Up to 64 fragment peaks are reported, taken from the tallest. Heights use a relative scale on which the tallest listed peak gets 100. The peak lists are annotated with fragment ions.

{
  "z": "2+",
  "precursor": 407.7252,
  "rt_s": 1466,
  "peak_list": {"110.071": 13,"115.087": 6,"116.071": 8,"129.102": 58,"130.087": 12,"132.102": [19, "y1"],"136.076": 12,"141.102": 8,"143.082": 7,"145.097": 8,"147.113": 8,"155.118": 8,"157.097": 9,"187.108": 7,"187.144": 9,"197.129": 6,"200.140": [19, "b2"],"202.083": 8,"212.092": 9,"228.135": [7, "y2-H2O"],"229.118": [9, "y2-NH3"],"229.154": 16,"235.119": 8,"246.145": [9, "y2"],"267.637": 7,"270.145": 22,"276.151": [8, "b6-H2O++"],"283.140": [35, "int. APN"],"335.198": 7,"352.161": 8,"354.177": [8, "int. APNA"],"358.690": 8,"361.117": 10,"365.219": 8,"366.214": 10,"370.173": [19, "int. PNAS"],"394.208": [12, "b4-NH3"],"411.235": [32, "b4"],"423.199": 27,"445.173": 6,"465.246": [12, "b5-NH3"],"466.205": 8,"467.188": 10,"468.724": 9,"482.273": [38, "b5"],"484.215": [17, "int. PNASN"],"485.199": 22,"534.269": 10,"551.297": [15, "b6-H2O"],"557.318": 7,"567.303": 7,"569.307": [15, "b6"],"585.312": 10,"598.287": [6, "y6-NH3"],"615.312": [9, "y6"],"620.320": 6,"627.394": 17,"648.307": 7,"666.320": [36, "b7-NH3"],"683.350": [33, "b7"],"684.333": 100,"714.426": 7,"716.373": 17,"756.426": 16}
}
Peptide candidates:
- KAPNASNL [99%]
Modifications: none | Calculated mass: 813.4345 Da | Precursor error: +1.7 ppm | Explained intensity: 38% | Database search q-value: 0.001 | Protein match: Nuclear factor NF-kappa-B p105 subunit (NFKB1, P19838) | Residues: 243-250 | Species: Homo sapiens | Order taken from the database: K1-A2, P3-N4

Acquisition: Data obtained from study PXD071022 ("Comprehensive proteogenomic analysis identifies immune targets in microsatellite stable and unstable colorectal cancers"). The sample material stems from Homo sapiens. Experimental condition: material: primary tumor tissue (colon); clinical group: colorectal adenocarcinoma; extract: HLA class I peptides (W6/32 immunoprecipitation). Enzyme: none (no digestion step). MS used: Orbitrap Ascend.